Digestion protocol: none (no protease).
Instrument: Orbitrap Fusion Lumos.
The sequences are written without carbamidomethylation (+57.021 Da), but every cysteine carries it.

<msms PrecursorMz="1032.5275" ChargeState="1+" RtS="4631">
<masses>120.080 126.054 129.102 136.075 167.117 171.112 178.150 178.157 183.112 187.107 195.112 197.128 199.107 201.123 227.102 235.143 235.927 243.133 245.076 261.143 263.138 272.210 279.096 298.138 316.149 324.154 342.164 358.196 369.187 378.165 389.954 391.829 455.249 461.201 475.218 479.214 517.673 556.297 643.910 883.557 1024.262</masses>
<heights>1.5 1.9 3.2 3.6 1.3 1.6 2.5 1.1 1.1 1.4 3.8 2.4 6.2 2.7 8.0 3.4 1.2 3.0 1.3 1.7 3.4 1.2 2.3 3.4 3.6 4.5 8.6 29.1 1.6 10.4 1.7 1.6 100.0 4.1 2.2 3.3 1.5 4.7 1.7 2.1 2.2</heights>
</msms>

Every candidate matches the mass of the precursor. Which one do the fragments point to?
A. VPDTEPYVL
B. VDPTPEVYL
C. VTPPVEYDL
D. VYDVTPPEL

It's D: VYDVTPPEL. Tally of matched b and y ions: 1 for A, 0 for B, 1 for C and 6 for D.

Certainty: 0.99
Labelled peaks: y2 261.14; y3 358.20; y4 455.25; y5 556.30; b2 263.14; b3 378.17; y2-H2O 243.13; a2 235.14; internal-PP-CO 167.12; internal-TP-CO 171.11; internal-VT-H2O 183.11; internal-PP 195.11; internal-TP 199.11; internal-VT 201.12; internal-PE 227.10; internal-YD 279.10; internal-DVT-H2O 298.14; internal-DVT 316.15; internal-PPE 324.15; internal-YDVT 479.21; immonium Y 136.08